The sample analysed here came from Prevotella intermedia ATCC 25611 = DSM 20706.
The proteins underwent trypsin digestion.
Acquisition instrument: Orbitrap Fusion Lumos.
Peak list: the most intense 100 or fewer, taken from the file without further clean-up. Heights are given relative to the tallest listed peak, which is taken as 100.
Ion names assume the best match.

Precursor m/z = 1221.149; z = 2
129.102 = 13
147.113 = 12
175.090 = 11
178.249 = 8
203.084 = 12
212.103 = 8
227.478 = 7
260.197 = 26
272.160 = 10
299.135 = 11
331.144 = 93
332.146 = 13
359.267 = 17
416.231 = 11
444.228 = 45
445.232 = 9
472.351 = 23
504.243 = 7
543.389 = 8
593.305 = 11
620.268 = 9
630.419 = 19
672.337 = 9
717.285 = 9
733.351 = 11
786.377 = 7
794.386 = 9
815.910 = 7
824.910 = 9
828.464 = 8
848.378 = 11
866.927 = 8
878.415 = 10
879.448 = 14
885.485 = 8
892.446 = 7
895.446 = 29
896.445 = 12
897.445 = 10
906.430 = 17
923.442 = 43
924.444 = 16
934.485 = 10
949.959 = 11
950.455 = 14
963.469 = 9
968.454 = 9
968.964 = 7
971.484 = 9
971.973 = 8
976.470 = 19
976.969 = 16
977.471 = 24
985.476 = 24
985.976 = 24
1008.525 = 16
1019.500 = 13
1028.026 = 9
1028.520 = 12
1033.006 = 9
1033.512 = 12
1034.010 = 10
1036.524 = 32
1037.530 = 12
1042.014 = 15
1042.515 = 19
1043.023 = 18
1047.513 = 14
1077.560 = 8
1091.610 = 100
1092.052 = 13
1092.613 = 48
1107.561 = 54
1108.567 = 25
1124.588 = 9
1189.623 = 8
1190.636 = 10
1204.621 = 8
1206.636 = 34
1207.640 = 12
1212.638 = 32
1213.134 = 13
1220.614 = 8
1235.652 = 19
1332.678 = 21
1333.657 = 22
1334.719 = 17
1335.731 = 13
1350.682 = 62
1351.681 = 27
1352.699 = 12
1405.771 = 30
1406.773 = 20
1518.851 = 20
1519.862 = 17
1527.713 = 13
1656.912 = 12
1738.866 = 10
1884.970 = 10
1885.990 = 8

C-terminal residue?
K = lysine.

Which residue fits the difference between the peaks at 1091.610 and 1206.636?
The step is 115.026; aspartate (D) has residue mass 115.027 and matches it.

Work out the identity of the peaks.
y10 1091.610 | b3 331.144 | b12 1350.682 | b10 1107.561 | y10 isotope 1092.613 | b4 444.228 | b8 923.442 | y11 1206.636 | parent-NH3++ 1212.638 | b9 1036.524 | y13 1405.771 | a8 895.446 | b12 isotope 1351.681 | y2 260.197 | b10 isotope 1108.567 | b18++ isotope 985.976 | b18++ 985.476 | b18-H2O++ 2nd isotope 977.471 | y4 472.351 | b12-NH3 1333.657 | b12-H2O 1332.678 | y13 isotope 1406.773 | y14 1518.851 | b18-H2O++ 976.470 | b11 1235.652 | y6 630.419 | b19++ isotope 1042.515 | b19++ 2nd isotope 1043.023 | b16++ 906.430 | y3 359.267 | y12 1334.719 | y14 isotope 1519.862 | b8 isotope 924.444 | a9 1008.525 | b18-H2O++ isotope 976.969 | b19++ 1042.014 | b17++ isotope 950.455 | parent-NH3++ isotope 1213.134 | y1-H2O 129.102 | b3 isotope 332.146 | y12 isotope 1335.731 | b9-NH3 1019.500 | y1 147.113 | a8 isotope 896.445 | b9 isotope 1037.530 | y11 isotope 1207.640 | b2 203.084 | b19-H2O++ isotope 1033.512 | a4 416.231 | a2 175.090 | b17++ 949.959 | int PNS 299.135 | int SAL 272.160 | b19-H2O++ 2nd isotope 1034.010 | y17-NH3++ 934.485 | y11-NH3 isotope 1190.636 | y17 1884.970 | a8 2nd isotope 897.445 | b4 isotope 445.232 | int PNSYSA 620.268 | b6 672.337 | b19-H2O++ 1033.006 | b15++ 824.910 | int PN 212.103 | y16++ 885.485 | y11-NH3 1189.623 | y15++ 828.464 | y5 543.389 | b7 786.377 | b15-H2O++ 815.910

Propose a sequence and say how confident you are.
AMQIIDNHLAKDPNSYSALVLK (high)

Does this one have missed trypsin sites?
It contains 1, located after K11.

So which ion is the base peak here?
m/z 1091.610 = y10; the last 10 residues (PNSYSALVLK), charge 1+.